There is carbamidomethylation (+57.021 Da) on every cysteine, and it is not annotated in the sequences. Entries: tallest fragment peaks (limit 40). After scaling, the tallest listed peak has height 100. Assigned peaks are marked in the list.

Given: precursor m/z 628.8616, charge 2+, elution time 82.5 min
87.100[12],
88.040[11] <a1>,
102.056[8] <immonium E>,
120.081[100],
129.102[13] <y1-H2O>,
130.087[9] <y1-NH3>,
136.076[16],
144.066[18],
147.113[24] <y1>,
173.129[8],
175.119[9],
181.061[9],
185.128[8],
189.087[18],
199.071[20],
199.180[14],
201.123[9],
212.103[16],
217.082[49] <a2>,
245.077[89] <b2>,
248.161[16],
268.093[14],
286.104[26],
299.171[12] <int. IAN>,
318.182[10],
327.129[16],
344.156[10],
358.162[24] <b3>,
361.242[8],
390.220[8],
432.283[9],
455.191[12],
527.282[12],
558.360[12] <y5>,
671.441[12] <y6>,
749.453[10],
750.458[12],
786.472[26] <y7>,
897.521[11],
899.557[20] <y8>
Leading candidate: DELLDIANLLK, 0.99
Chemical formula: C56H97N13O19 | Calculated monoisotopic mass: 1255.7024 Da | Error: +5.0 ppm | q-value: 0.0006 | Neutral mass: 1255.709 Da | Stretches of unproven order: D1-E2, A7-L10

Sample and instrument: enzyme=trypsin. Note that fragmentation was by HCD.